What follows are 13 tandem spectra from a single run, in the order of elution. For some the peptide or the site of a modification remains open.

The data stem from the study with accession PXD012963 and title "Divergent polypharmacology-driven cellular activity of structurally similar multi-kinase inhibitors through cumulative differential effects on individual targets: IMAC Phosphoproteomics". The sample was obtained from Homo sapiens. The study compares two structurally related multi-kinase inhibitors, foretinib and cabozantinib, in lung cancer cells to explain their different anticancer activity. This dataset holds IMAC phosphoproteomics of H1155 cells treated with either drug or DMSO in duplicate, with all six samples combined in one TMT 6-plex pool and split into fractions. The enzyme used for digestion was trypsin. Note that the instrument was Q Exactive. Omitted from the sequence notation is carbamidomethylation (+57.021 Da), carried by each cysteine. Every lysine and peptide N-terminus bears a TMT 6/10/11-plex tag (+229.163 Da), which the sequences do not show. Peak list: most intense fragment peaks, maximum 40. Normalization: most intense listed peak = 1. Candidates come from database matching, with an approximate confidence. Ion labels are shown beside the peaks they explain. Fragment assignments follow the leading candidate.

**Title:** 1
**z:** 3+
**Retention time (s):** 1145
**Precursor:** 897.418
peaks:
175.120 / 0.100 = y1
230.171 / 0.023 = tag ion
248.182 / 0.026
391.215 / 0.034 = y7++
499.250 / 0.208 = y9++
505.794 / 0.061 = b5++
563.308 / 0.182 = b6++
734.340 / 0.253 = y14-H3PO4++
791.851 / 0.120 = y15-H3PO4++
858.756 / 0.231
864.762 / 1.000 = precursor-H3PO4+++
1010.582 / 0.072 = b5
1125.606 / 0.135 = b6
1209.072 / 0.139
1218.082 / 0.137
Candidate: GNKHDDGTQS[Phospho]DSENAGAHRR, probability 0.50; or GNKHDDGT[Phospho]QSDSENAGAHRR, probability 0.30; or GNKHDDGTQSDS[Phospho]ENAGAHRR, probability 0.05
From protein: Centrosomal protein of 170 kDa (CEP170, Q5SW79)

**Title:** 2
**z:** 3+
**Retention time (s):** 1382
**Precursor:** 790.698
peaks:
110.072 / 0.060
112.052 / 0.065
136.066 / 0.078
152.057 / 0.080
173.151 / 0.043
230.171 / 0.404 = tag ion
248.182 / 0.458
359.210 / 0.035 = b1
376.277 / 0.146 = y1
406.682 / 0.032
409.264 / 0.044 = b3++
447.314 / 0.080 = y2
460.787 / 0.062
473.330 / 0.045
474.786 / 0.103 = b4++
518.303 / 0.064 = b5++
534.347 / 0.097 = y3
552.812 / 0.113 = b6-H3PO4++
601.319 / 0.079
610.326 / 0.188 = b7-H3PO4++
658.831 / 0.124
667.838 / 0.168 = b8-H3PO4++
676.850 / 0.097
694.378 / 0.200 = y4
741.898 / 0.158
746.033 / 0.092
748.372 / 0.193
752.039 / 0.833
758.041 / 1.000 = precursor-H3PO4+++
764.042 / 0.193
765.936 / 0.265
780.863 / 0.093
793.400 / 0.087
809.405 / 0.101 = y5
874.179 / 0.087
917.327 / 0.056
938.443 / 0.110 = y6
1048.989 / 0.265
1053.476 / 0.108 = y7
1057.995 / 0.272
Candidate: EKTMSS[Phospho]DDEDCSAK, probability 0.85; or EKTMS[Phospho]SDDEDCSAK, probability 0.15
From protein: Integrator complex subunit 10 (INTS10, Q9NVR2)

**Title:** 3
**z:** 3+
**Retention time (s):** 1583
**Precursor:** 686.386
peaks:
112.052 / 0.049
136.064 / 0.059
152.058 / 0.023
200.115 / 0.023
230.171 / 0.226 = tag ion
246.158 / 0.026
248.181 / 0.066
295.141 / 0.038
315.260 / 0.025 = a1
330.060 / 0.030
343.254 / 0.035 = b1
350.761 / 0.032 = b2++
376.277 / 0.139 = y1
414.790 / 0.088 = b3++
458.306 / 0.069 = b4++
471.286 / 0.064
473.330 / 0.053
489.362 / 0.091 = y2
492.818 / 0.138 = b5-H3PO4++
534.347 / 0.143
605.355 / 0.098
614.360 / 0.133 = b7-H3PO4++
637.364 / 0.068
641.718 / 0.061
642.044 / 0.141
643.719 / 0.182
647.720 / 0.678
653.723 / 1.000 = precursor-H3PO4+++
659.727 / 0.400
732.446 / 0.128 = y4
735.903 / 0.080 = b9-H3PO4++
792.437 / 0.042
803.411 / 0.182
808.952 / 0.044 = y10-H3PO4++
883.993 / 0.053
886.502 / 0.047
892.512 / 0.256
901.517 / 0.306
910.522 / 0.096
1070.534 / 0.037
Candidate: IKQSS[Phospho]QDNELK, probability 0.95
From protein: Peptidyl-prolyl cis-trans isomerase G (PPIG, Q13427)

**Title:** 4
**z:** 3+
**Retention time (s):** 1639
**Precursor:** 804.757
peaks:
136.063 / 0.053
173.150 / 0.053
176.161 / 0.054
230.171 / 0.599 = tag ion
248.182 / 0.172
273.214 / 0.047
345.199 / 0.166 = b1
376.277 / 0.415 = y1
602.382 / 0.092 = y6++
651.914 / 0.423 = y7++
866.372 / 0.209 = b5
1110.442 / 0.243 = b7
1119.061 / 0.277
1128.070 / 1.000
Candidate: DYENDEDVNKQLDK, probability 0.90
From protein: Trafficking protein particle complex subunit 3 (TRAPPC3, O43617)

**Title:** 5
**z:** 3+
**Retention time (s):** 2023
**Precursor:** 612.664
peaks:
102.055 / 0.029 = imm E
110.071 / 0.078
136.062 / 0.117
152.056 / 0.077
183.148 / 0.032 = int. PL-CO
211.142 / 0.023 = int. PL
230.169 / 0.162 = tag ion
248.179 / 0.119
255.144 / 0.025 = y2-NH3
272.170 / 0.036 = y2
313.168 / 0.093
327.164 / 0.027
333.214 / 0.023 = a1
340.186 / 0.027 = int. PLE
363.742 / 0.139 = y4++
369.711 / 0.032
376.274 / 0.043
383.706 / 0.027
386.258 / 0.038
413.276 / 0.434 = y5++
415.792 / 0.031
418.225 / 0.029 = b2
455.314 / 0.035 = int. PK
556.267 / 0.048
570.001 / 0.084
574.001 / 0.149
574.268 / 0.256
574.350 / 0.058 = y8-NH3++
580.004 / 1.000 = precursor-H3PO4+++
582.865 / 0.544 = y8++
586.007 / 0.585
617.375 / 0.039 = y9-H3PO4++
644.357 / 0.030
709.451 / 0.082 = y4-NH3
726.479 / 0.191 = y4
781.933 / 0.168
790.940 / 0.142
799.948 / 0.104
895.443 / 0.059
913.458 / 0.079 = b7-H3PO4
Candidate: MGSS[Phospho]PLEVPKPR, probability 0.95
From protein: Phosphatidylinositol-3,5-bisphosphate 3-phosphatase MTMR14 (MTMR14, Q8NCE2)

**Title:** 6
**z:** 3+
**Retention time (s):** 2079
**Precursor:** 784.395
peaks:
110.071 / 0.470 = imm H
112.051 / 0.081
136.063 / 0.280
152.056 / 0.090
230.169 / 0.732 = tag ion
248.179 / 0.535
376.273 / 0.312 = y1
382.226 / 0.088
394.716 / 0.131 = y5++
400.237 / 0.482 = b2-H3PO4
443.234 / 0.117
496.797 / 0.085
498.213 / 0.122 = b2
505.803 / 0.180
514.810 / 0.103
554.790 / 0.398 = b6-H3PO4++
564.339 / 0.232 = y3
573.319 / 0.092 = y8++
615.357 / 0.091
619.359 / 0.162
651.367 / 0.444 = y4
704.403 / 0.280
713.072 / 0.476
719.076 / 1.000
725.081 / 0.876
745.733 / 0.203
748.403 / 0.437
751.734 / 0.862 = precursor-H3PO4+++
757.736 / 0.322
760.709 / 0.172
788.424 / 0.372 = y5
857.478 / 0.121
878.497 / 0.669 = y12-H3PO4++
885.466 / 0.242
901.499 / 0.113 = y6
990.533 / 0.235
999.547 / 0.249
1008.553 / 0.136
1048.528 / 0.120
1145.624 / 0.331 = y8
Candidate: TS[Phospho]PSKS[Phospho]PFLHSGMK, probability 0.85; or TS[Phospho]PS[Phospho]KSPFLHSGMK, probability 0.10
From protein: AT-rich interactive domain-containing protein 1A (ARID1A, O14497)

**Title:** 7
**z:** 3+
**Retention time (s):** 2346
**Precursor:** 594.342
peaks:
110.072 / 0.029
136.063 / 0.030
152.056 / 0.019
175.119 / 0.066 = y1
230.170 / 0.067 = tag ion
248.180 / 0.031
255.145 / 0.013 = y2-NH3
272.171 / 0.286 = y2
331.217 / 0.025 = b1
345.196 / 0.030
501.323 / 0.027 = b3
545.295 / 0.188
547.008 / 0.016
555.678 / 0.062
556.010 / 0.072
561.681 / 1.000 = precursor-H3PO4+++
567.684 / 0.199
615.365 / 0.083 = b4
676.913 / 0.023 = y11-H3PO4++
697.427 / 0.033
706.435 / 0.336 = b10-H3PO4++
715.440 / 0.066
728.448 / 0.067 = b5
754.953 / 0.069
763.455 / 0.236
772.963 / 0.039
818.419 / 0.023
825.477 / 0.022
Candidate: TVANLLSGKS[Phospho]PR, probability 0.90; or TVANLLS[Phospho]GKSPR, probability 0.05
From protein: Treacle protein (TCOF1, Q13428)

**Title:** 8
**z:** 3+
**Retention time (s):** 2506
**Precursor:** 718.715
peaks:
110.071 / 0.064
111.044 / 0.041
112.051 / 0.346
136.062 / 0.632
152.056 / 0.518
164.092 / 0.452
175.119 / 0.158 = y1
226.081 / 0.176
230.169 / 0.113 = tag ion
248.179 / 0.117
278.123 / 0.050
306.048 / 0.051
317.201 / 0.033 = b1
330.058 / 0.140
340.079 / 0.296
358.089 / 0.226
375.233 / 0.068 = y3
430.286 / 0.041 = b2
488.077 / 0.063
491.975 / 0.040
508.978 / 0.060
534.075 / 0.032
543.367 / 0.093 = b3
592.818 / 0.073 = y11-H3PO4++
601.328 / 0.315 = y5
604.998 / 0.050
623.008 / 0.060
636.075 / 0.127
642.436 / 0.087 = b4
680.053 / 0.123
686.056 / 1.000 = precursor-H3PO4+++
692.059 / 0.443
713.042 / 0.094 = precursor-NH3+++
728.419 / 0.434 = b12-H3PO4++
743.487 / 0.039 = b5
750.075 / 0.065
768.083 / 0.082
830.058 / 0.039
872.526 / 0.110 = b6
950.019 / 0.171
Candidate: SLLVTELGSSRT[Phospho]PETVR, probability 0.90; or SLLVTELGSS[Phospho]RTPETVR, probability 0.05
From protein: Inositol monophosphatase 1 (IMPA1, P29218)

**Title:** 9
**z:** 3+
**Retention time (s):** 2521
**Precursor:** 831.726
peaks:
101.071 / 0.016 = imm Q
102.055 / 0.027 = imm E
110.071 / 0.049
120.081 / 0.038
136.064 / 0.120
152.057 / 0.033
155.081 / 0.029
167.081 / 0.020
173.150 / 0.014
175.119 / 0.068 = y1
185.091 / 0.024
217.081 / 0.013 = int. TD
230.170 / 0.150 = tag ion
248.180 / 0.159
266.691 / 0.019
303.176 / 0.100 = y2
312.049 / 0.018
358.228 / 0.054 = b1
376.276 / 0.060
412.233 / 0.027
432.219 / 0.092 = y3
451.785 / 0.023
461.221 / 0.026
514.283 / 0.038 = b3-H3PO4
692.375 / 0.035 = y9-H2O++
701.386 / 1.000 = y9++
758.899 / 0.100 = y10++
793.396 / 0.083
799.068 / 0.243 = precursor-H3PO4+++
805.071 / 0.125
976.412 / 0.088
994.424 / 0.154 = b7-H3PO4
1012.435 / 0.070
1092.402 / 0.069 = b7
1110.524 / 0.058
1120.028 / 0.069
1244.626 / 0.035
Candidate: QSS[Phospho]SYDDPWKITDEQR, probability 0.40; or QS[Phospho]SSYDDPWKITDEQR, probability 0.30; or QSSS[Phospho]YDDPWKITDEQR, probability 0.15
From protein: RalBP1-associated Eps domain-containing protein 1 (REPS1, Q96D71)

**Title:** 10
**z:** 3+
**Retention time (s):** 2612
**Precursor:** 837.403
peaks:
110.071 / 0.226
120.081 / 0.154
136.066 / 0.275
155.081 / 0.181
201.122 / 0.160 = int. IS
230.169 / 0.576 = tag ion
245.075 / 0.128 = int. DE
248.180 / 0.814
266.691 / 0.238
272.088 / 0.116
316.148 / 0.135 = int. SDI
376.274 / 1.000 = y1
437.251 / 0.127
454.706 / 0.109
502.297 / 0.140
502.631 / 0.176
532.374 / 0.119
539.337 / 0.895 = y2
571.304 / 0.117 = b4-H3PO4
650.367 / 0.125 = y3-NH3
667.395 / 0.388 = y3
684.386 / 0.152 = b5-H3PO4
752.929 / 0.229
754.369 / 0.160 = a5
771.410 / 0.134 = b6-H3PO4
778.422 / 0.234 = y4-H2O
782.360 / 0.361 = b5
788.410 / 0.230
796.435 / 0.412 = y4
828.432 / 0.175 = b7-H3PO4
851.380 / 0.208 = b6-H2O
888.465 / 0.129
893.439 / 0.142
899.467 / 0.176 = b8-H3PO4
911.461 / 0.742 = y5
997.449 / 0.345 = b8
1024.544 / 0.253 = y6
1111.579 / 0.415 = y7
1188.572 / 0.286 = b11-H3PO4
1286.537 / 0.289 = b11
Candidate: TGS[Phospho]NISGASSDISLDEQYK, probability 0.85; or T[Phospho]GSNISGASSDISLDEQYK, probability 0.15
From protein: Oxysterol-binding protein 1 (OSBP, P22059)

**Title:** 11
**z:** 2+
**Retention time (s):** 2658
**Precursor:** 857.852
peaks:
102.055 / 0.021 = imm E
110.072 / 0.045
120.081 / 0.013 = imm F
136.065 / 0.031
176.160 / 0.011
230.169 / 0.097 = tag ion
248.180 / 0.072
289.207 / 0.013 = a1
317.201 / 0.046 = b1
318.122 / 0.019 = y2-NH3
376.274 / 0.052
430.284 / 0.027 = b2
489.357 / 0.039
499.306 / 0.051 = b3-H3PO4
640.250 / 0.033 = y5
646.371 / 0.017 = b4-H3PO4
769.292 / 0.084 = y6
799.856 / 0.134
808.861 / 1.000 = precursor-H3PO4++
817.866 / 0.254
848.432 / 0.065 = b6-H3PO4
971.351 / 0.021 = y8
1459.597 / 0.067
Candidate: SLS[Phospho]FSDEMSSCR, probability 0.99
From protein: Protein FAM53B (FAM53B, Q14153)

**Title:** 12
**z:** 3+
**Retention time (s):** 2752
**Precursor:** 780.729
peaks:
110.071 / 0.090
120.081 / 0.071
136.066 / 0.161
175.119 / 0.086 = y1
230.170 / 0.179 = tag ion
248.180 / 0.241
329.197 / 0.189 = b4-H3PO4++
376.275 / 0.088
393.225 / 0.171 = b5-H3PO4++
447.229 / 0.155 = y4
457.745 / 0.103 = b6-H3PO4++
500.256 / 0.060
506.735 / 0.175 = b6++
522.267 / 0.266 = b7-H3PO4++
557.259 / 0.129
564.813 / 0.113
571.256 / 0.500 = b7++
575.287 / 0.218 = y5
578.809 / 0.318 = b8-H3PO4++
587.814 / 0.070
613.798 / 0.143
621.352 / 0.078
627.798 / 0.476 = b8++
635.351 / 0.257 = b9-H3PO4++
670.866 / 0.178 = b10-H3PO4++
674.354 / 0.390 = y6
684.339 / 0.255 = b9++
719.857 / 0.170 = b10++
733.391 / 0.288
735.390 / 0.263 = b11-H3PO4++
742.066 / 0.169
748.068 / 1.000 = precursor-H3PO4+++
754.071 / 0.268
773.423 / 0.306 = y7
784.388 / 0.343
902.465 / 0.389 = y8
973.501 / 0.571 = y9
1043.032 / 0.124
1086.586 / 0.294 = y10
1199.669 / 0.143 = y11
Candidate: T[Phospho]RTSQEELLAEVVQGQSR, probability 0.45; or TRTS[Phospho]QEELLAEVVQGQSR, probability 0.45; or TRT[Phospho]SQEELLAEVVQGQSR, probability 0.10
From protein: Zinc finger CCCH domain-containing protein 14 (ZC3H14, Q6PJT7)

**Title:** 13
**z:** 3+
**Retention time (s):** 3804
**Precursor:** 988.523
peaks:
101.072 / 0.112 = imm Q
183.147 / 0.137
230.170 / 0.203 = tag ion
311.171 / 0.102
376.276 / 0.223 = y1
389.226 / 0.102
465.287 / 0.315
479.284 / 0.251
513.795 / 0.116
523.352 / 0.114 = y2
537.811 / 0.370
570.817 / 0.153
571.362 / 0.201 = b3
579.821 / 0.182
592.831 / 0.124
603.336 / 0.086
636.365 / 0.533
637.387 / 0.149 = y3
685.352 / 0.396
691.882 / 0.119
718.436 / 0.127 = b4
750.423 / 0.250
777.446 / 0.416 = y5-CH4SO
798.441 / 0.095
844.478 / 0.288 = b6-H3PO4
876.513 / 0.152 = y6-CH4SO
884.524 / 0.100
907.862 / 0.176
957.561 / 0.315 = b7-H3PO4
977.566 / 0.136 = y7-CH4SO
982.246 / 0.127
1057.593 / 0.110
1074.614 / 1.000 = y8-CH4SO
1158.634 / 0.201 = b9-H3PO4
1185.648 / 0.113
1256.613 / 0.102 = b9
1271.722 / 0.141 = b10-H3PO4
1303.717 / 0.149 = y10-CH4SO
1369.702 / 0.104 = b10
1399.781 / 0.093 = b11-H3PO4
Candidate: LLDFGS[Phospho]LSNLQVTQPTVGM[Oxidation]NFK, probability 0.85
From protein: Small ribosomal subunit protein eS17 (RPS17, P08708)